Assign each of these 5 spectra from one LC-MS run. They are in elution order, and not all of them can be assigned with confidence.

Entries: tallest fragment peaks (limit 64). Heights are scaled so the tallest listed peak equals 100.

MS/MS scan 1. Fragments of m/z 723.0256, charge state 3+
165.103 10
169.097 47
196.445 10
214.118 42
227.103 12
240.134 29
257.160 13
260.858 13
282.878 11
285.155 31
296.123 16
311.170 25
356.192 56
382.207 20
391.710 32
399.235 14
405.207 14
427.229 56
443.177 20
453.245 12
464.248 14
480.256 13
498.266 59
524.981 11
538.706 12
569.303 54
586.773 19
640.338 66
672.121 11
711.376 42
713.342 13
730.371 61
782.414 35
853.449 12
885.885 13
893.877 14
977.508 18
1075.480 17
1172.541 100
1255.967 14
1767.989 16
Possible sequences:
  AAAAAAAAAAAAAAPSEEPEVNGSK (0.99)
Precursor mass error: -0.1 ppm | Matched intensity: 79% | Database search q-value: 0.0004 | From protein: Kinectin 1 (KTN1, A0A671USX8) | Residues the ladder does not order: S16-E18, P19-V21, N22-K25
Peak labels:
405.21 y(4)
730.37 y(7)
1075.48 y(10)
1172.54 y(11)
586.77 y(11)^2
214.12 b(3)
285.16 b(4)
356.19 b(5)
427.23 b(6)
498.27 b(7)
569.30 b(8)
640.34 b(9)
711.38 b(10)
782.41 b(11)
853.45 b(12)
713.34 y(7)-17
480.26 b(7)-18
977.51 b(14)-18
257.16 a(4)
399.24 a(6)
169.10 internal AP
227.10 internal EP
240.13 internal AAP
311.17 internal AAAP
443.18 internal PSEE

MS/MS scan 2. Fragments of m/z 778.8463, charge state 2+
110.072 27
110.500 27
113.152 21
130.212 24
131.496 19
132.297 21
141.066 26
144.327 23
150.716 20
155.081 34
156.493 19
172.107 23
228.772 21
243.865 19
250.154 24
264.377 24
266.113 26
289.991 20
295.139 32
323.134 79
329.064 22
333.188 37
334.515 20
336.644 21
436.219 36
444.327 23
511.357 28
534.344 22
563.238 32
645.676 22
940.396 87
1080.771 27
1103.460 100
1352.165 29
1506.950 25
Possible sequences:
  EGPGLYYVDDN[Deamidated]GTR (0.90)
Precursor mass error: -0.7 ppm | Matched intensity: 37% | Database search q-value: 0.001 | From protein: Proteasome subunit beta (PSMB8, A0A671XE65) | Residues the ladder does not order: E1-L5, Y7-D9, D10-N11, G12-R14
Peak labels:
333.19 y(3)
563.24 y(5)
940.40 y(8)
1103.46 y(9)
266.11 b(3)-18
323.13 b(4)-18
436.22 b(5)-18

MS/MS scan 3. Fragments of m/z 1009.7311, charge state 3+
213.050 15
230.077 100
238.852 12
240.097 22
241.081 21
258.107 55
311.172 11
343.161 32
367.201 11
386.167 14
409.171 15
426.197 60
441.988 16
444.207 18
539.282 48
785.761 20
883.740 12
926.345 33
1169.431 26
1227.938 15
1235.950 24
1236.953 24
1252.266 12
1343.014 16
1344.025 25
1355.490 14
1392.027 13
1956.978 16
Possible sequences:
  DNLTLWTSDHAC[Carbamidomethyl]EEGEGGEGGEEQQEQ plus a sodium ion in place of a proton (+21.982 Da), site not determined (0.40)
Peak labels:
926.35 y(8)
1169.43 y(11)
1355.49 y(13)
1235.95 y(22)^2
1343.01 y(24)^2
230.08 b(2)
343.16 b(3)
444.21 b(4)
258.11 y(2)-18
386.17 y(3)-18
213.05 b(2)-17
426.20 b(4)-18
539.28 b(5)-18

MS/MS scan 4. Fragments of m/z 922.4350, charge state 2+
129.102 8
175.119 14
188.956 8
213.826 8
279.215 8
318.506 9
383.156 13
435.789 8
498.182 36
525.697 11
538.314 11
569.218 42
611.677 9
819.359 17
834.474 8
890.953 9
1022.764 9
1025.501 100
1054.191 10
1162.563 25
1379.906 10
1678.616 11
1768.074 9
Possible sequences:
  EN[Ammonia-loss]GVDAIHPGYGFLSER (0.35)
Peak labels:
175.12 y(1)
1025.50 y(9)
1162.56 y(10)
383.16 b(4)
498.18 b(5)
569.22 b(6)
819.36 b(8)

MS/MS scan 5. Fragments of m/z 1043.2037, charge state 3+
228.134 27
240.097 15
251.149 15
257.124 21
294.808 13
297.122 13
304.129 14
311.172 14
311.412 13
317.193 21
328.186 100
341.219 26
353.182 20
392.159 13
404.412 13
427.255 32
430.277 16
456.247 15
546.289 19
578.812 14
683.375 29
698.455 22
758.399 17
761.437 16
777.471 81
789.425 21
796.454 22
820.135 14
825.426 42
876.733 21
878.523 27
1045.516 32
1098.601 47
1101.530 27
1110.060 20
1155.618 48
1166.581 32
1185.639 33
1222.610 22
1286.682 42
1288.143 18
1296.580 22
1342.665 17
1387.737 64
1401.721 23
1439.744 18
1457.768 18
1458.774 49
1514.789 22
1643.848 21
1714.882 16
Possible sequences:
  VDIVQQLLQC[Carbamidomethyl]GASANAATTSGYTPLHLAAR via the M+1 peak (0.95)
Matched intensity: 57% | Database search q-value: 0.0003 | From protein: Ankyrin 3 (ANK3, A0A671Z1N5) | Residues the ladder does not order: V1-I3, L8-Q9, C10-S13, N15-A16, G21-Y22, P24-H26, A28-R30
Peak labels:
317.19 y(3)
430.28 y(4)
777.47 y(7)
878.52 y(8)
1098.60 y(10)
1185.64 y(11)
1286.68 y(12)
1387.74 y(13)
1458.77 y(14)
1643.85 y(16)
1714.88 y(17)
1045.52 y(21)^2
1222.61 y(24)^2
328.19 b(3)
427.26 b(4)
683.38 b(6)
796.45 b(7)
228.13 internal VQ
251.15 internal LH
257.12 internal QQ
341.22 internal IVQ
456.25 internal DIVQ

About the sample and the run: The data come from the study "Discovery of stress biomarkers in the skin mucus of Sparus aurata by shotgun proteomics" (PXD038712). The origin of the sample is Sparus aurata. Conditions of this sample: material: skin mucus; treatment: hypoxia. Protease: trypsin. Data acquired on Q Exactive.